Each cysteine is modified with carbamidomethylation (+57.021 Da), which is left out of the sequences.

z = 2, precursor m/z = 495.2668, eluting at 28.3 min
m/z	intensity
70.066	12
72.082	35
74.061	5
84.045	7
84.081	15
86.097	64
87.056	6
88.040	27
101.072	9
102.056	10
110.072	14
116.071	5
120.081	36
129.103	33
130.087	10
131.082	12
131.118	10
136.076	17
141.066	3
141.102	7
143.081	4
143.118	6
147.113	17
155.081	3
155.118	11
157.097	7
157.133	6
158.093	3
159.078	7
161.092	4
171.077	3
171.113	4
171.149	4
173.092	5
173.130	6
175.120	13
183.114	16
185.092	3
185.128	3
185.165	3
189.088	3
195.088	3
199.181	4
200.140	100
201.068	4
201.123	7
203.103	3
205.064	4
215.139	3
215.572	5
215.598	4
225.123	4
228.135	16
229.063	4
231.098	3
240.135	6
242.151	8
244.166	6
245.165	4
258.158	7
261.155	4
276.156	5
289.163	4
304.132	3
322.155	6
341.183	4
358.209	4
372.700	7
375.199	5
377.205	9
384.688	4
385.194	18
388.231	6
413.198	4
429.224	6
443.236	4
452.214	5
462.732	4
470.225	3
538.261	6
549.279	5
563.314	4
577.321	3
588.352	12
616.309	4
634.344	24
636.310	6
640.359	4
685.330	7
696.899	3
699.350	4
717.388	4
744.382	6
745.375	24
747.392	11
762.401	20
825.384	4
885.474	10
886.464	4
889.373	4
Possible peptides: {"NIQGSLTEK": "confident, 99%"}
PTMs: none
Mass error: +0.1 ppm
Share of listed intensity explained: 42%
Cleavages seen: 6 of 8
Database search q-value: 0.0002
Protein match: Uncharacterized protein (Esi_0012_0033, D8LDF5)
Species: Ectocarpus siliculosus
Neutral mass: 988.519 Da
Peak annotations: 74.061 imm(T); 84.045 imm(E-H2O); 84.081 imm(K-NH3); 86.097 imm(L/I); 87.056 a1; 101.072 imm(Q); 102.056 imm(E); 129.103 y1-H2O; 130.087 y1-NH3; 147.113 y1; 200.140 a2; 228.135 b2; 276.156 y2; 289.163 y5++; 372.700 y7-H2O++; 377.205 y3; 577.321 y5; 634.344 y6; 745.375 y7-NH3; 762.401 y7

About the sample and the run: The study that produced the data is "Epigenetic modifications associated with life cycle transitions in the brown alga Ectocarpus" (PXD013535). Source organism: Ectocarpus siliculosus. Experimental condition: strain: Ec32; material: histones from isolated nuclei; extract: acid-extracted histones, SDS-PAGE gel band, protease digest. Peptides were generated by digestion with trypsin. Peptides were fragmented with HCD and the spectra were recorded on Q Exactive HF-X.